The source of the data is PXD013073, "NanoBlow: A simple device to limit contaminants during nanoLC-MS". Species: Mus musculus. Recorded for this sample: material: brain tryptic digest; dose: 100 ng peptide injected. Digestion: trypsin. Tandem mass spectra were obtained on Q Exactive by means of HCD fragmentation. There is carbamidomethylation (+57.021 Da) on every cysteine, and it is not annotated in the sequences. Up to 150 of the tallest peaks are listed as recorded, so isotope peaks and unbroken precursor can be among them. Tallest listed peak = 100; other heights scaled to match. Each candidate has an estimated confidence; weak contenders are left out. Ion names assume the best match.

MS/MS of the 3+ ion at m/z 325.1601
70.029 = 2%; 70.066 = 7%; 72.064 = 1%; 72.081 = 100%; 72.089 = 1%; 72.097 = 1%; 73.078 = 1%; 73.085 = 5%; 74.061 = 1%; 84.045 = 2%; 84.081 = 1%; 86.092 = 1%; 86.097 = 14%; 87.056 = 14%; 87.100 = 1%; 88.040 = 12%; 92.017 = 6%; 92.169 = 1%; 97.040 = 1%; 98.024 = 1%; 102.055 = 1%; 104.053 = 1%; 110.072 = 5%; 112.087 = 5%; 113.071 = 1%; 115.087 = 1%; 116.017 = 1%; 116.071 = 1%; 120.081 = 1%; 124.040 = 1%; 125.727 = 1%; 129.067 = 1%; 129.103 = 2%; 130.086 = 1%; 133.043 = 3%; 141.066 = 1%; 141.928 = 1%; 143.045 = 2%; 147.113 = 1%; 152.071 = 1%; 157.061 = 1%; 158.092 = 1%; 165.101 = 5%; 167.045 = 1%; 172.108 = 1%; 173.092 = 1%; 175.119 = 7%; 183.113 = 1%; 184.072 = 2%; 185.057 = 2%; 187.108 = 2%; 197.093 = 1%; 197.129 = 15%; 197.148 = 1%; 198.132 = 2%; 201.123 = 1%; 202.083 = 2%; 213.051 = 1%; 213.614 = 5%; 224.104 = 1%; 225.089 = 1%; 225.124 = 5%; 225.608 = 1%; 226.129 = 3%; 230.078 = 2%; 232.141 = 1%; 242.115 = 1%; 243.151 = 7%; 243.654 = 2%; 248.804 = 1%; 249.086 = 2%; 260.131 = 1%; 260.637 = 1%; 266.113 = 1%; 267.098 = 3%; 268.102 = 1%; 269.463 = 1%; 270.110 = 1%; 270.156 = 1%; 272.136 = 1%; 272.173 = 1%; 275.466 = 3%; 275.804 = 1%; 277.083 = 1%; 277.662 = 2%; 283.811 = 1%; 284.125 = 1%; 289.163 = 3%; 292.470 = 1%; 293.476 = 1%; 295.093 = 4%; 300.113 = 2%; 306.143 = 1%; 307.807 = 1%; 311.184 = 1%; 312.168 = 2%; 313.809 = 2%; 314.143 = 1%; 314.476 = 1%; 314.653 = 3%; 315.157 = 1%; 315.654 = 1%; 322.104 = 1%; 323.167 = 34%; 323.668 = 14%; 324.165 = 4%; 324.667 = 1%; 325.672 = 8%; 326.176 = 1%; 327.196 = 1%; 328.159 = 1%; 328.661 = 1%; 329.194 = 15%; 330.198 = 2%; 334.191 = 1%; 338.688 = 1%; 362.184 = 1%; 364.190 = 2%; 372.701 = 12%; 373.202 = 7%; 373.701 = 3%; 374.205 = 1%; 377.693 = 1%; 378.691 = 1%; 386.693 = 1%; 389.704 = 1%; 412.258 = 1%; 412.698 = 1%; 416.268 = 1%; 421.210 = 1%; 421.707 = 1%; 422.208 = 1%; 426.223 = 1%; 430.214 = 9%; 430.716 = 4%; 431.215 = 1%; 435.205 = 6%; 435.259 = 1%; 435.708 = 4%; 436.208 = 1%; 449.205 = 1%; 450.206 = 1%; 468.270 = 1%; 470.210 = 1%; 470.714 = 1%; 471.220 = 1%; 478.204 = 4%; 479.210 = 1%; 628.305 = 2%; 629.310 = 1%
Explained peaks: 70.066 imm P, 72.081 imm V, 87.056 a1, 88.040 imm D, 112.087 imm R-NH3, 133.043 imm C(cam), 158.092 y1-NH3, 165.101 y3++, 175.119 y1, 202.083 a2, 213.051 b2-NH3, 230.078 b2, 232.141 y2, 243.151 y4++, 243.654 y4++ isotope, 248.804 y6+++, 311.184 y3-H2O, 312.168 y3-NH3, 314.653 y5-NH3++, 315.157 y5-NH3++ isotope, 323.167 y5++, 323.668 y5++ isotope, 329.194 y3, 330.198 y3 isotope, 364.190 y6-NH3++, 372.701 y6++, 373.202 y6++ isotope, 373.701 y6++ 2nd isotope, 374.205 y6++ 3rd isotope, 421.210 y7-H2O++, 430.214 y7++, 430.716 y7++ isotope, 431.215 y7++ 2nd isotope, 468.270 y4-NH3, 628.305 y5-NH3, 629.310 y5-NH3 isotope
Matches:
1) NDVCRPGR 99%
PTMs: only the fixed ones; Chemical formula: C37H64N16O13S; Error: +2.6 ppm; Source protein: Sodium/potassium-transporting ATPase subunit beta-2 (Atp1b2, P14231); Position in protein: 126-133; Neutral mass: 972.458 Da